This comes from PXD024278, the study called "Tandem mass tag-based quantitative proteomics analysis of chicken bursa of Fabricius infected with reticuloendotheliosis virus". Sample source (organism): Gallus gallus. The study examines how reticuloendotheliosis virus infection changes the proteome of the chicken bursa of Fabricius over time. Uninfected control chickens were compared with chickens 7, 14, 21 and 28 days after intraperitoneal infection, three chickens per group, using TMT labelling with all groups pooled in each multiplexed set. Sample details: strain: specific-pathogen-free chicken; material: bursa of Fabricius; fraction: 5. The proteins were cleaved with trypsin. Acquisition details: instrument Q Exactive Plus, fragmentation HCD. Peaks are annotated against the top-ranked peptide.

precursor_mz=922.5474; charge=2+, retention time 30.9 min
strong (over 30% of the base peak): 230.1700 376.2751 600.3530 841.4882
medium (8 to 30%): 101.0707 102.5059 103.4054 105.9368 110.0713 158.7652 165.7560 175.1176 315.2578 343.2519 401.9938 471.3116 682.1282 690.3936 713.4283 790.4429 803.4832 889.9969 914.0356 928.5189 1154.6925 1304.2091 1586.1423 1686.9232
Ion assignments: y1 (376.2751) | y4 (690.3936) | y5 (803.4832) | b1 (343.2519) | b2 (471.3116) | b3 (600.3530) | b4 (713.4283) | b5 (841.4882) | b6 (928.5189) | b8 (1154.6925) | a1 (315.2578) | p-17^2 (914.0356) | imm. Q (101.0707) | tag ion (230.1700)
Assignment: [+229.1629]-IQELQSIIQADK[+229.1629]
Match probability: 0.99
Calculated monoisotopic mass: 1843.0821 Da
Share of listed intensity explained: 69%
Bonds covered: 9 of 11
Measured neutral mass: 1843.080 Da
Order not fixed by the main ion series: Q9-D11